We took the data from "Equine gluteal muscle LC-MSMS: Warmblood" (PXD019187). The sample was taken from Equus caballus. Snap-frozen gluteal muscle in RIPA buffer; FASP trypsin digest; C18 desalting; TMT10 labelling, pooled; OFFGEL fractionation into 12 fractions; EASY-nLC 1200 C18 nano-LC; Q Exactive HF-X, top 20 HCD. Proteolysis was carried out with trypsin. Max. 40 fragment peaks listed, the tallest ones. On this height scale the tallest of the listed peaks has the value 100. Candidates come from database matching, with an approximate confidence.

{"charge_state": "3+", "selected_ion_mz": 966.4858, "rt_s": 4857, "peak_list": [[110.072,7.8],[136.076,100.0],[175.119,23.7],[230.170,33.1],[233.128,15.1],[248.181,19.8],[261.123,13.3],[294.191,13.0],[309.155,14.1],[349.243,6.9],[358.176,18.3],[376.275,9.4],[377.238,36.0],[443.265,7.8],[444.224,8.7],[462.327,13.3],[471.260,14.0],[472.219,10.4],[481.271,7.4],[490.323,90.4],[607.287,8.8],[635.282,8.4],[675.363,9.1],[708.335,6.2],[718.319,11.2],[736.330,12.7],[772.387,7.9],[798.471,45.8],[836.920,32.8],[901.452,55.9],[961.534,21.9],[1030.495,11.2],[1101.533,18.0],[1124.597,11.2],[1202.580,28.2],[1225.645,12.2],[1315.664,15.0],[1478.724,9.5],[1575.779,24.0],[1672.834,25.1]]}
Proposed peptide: [+229.1629]-FIPPNYYTPPYLTAEPEVTYHR (confident)
PTMs: a TMT 6/10/11-plex tag on the N-terminus
Calculated monoisotopic mass: 2896.4639 Da
Precursor error: -9.8 ppm
Matched intensity: 88%
Bonds covered: 15 of 21
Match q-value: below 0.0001
Protein match: [Pyruvate dehydrogenase [acetyl-transferring]]-phosphatase 1, mitochondrial (PDP1, A0A5F5PN82)
Residues: 598-619
Neutral mass: 2896.436 Da
Ion assignments: 110.072: immonium H, 136.076: immonium Y, 175.119: y1, 230.170: intact tag, 233.128: internal PY-CO, 261.123: internal PY, 309.155: internal PPN, 349.243: a1, 358.176: internal PPY, 377.238: b1, 462.327: a2, 471.260: internal PPYL, 472.219: internal PPNY, 490.323: b2, 635.282: internal PPNYY, 675.363: y5, 736.330: internal PPNYYT, 798.471: b5, 836.920: y14++, 901.452: y7, 961.534: b6, 1030.495: y8, 1101.533: y9, 1124.597: b7, 1202.580: y10, 1225.645: b8, 1315.664: y11, 1478.724: y12, 1575.779: y13, 1672.834: y14